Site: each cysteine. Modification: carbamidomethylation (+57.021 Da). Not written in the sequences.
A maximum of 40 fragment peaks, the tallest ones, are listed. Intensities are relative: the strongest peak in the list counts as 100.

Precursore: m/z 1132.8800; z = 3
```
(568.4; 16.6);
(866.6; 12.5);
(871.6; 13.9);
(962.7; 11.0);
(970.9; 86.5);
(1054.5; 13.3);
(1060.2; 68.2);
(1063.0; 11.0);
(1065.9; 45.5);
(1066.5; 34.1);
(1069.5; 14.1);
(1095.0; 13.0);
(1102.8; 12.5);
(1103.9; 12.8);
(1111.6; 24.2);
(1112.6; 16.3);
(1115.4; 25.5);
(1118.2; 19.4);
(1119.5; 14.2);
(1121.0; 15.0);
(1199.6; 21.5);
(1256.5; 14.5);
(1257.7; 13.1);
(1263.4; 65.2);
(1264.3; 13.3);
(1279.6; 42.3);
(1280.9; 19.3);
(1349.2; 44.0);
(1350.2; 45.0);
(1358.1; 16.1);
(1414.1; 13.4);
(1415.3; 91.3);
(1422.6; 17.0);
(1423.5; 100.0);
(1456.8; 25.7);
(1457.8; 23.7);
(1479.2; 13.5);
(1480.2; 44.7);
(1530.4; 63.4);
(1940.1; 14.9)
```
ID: SLHTLFGDKLCAIPNLRENYGELADCCTK at M+1 [very low, 15%] or SLHTLFGDKLCAIPNLREN[+0.9840]YGELADCCTK [very low, 15%] or SLHTLFGDKLCAIPN[+0.9840]LRENYGELADCCTK [very low, 10%]
Interpreted peaks, taking the likeliest candidate:
```
(568.4; 16.6) = y4;
(866.6; 12.5) = none;
(871.6; 13.9) = b8;
(962.7; 11.0) = none;
(970.9; 86.5) = y16(2+);
(1054.5; 13.3) = none;
(1060.2; 68.2) = none;
(1063.0; 11.0) = none;
(1065.9; 45.5) = y27(3+);
(1066.5; 34.1) = none;
(1069.5; 14.1) = none;
(1095.0; 13.0) = none;
(1102.8; 12.5) = none;
(1103.9; 12.8) = y28(3+);
(1111.6; 24.2) = none;
(1112.6; 16.3) = none;
(1115.4; 25.5) = none;
(1118.2; 19.4) = none;
(1119.5; 14.2) = none;
(1121.0; 15.0) = none;
(1199.6; 21.5) = none;
(1256.5; 14.5) = b22-18(2+);
(1257.7; 13.1) = none;
(1263.4; 65.2) = y21(2+);
(1264.3; 13.3) = none;
(1279.6; 42.3) = none;
(1280.9; 19.3) = none;
(1349.2; 44.0) = y23(2+);
(1350.2; 45.0) = none;
(1358.1; 16.1) = none;
(1414.1; 13.4) = none;
(1415.3; 91.3) = none;
(1422.6; 17.0) = y24(2+);
(1423.5; 100.0) = none;
(1456.8; 25.7) = b13;
(1457.8; 23.7) = b13+i;
(1479.2; 13.5) = y25(2+);
(1480.2; 44.7) = none;
(1530.4; 63.4) = none;
(1940.1; 14.9) = y16
```

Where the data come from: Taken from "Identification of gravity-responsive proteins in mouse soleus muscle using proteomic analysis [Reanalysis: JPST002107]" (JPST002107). The analysed material came from Mus musculus. The peptides come from proteins digested with trypsin. The instrument in this experiment was LTQ Orbitrap Elite; ions were fragmented by CID. Expect fragment mass errors of up to 0.5 m/z.